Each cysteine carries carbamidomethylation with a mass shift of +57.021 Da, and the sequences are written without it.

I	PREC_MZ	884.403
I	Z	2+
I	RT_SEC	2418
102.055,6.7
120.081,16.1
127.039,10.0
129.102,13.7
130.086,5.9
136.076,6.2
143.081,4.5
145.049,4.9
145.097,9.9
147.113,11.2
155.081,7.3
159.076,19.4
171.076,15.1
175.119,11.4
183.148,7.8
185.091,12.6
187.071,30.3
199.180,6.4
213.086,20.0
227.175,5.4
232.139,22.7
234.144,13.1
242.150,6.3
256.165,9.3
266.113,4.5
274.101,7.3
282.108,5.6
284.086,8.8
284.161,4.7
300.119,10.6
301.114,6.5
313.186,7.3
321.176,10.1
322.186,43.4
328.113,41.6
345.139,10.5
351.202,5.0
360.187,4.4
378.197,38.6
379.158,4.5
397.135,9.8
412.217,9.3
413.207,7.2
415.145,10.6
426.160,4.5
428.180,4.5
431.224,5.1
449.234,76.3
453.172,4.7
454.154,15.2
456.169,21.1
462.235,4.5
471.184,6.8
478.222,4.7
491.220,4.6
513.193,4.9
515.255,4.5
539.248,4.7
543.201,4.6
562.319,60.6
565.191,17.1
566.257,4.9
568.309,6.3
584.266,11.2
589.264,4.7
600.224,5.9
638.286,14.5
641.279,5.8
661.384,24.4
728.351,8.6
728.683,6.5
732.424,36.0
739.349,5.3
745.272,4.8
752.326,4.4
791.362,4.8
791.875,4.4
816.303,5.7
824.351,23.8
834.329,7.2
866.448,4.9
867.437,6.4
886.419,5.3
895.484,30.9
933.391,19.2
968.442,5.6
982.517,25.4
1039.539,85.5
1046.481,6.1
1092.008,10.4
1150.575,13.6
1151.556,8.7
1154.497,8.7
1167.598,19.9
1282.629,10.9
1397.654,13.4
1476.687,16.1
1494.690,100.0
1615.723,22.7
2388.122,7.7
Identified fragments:
m/z 147.113: y1 +K
m/z 234.144: y2 +S
m/z 321.176: y3 +S
m/z 378.197: y4 +G
m/z 449.234: y5 +A
m/z 562.319: y6 +I
m/z 661.384: y7 +V
m/z 732.424: y8 +A
m/z 895.484: y9 +Y
m/z 982.517: y10 +S
m/z 1039.539: y11 +G
m/z 1167.598: y12 +Q
m/z 1282.629: y13 +D
m/z 1397.654: y14 +D
m/z 1494.690: y15 +P
m/z 187.071: b2 +DA
m/z 274.101: b3 +S
m/z 129.102: y1-H2O
m/z 130.086: y1-NH3
m/z 360.187: y4-H2O
m/z 431.224: y5-H2O
m/z 1150.575: y12-NH3
m/z 1476.687: y15-H2O
m/z 739.349: y15-NH3++
m/z 159.076: a2
m/z 185.091: SP internal
m/z 213.086: PD internal
m/z 242.150: IAG internal
m/z 282.108: SPD-H2O internal
m/z 300.119: SPD internal
m/z 301.114: DQG internal
m/z 328.113: PDD internal
m/z 379.158: GSYA internal
m/z 415.145: SPDD internal
m/z 456.169: PDDQ internal
m/z 513.193: PDDQG internal
m/z 600.224: PDDQGS internal
m/z 136.076: immonium Y
Proposed peptide: DASPDDQGSYAVIAGSSK
Match confidence: very high
Modifications: none
Molecular formula: C73H114N20O31
Calculated monoisotopic mass: 1766.7959 Da
From protein: Myosin-binding protein C, cardiac-type (Mybpc3, O70468)
Location: 70-87
Species: Mus musculus

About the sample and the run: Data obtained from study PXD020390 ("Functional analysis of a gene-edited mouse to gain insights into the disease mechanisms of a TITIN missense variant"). The biological material was derived from Mus musculus. Sample conditions: material: heart. Digestion enzyme: trypsin. Acquired on Q Exactive.